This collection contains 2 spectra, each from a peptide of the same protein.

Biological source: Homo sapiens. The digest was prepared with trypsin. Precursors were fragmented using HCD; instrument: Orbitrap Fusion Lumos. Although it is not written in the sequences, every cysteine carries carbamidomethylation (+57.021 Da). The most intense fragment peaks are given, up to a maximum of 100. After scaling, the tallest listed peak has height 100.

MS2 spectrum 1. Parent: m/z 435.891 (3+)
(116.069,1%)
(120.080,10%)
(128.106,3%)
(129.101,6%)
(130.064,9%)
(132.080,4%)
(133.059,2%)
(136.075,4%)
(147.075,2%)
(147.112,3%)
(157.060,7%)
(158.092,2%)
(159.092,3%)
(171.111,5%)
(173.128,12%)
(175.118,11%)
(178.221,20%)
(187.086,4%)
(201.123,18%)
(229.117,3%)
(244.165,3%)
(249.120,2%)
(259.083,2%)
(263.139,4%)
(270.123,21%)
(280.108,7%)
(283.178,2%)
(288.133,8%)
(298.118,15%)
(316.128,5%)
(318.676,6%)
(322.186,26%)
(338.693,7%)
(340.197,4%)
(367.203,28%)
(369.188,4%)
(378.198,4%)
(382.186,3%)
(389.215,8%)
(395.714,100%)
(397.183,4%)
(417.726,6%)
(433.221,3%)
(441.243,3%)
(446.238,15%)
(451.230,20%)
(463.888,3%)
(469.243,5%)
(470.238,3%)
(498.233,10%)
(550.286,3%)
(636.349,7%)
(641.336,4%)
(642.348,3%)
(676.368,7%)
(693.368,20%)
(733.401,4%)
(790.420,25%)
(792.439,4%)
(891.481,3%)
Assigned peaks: imm. F 120.080 | y_1-NH3 158.092 | imm. W 159.092 | int VT-CO 173.128 | y_1 175.118 | int VT 201.123 | a_2 288.133 | b_2-H2O 298.118 | b_2 316.128 | y_2 322.186 | int PK(+114.04) 340.197 | y_5^2+ 395.714 | b_3-H2O 397.183 | y_3-H2O 433.221 | int TPK(+114.04) 441.243 | y_6^2+ 446.238 | y_3 451.230 | int PK(+114.04)E 469.243 | b_4-H2O 498.233 | y_4 693.368 | y_5 790.420
Best match: EWVTPK(+114.04)EFR
Chance of being right: 0.99

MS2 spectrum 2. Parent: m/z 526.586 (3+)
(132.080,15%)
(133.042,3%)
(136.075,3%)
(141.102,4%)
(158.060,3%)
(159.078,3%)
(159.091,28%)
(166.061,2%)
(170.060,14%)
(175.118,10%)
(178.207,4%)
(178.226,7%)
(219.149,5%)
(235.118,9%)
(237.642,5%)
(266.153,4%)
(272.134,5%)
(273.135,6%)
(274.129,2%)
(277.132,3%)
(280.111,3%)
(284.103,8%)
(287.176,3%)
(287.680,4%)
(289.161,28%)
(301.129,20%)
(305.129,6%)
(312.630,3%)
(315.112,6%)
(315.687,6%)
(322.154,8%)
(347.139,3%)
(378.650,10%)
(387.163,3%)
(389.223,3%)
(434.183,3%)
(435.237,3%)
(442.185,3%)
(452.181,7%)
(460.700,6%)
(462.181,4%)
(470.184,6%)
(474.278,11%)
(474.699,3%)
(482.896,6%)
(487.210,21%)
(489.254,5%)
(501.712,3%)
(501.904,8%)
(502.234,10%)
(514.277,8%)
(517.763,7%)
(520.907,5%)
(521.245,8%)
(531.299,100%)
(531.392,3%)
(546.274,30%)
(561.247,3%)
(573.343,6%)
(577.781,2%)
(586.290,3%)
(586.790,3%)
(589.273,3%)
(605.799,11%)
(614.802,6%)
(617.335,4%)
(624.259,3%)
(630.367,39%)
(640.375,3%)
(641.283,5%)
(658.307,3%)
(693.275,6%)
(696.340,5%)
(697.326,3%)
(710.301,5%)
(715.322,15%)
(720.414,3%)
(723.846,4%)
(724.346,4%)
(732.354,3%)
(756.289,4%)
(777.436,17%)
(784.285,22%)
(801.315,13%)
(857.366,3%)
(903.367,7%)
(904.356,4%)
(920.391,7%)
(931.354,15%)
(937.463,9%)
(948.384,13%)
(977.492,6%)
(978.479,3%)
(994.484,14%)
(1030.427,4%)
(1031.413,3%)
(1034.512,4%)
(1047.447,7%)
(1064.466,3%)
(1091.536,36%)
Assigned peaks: imm. C(cam) 133.042 | imm. Y 136.075 | imm. W 159.091 | y_1 175.118 | int HP 235.118 | y_3^2+ 266.153 | y_2-NH3 272.134 | int YH-CO 273.135 | y_2 289.161 | int YH 301.129 | int PGC 315.112 | y_4^2+ 315.687 | a_2 322.154 | y_5^2+ 389.223 | int PGCF 462.181 | b_7^2+ 474.699 | b_3 487.210 | y_3-NH3 514.277 | precursor-NH3^3+ 520.907 | precursor-NH3^3+ isotope 521.245 | y_3 531.299 | y_8^2+ 546.274 | int PGCFV 561.247 | y_9^2+ 614.802 | y_4 630.367 | b_5 641.283 | y_10^2+ 696.340 | y_5 777.436 | b_6 801.315 | a_7 920.391 | y_6 937.463 | b_7 948.384 | y_7 994.484 | b_8 1047.447 | y_8 1091.536
Best match: WYHPGCFVK(+114.04)NR
Chance of being right: 0.99

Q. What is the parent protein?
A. Poly [ADP-ribose] polymerase 1 (PARP1, P09874).

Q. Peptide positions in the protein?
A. WYHPGCFVKNR (157-167), EWVTPKEFR (332-340).

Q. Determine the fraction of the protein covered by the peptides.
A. covered=20; length=1014 residues; coverage=2%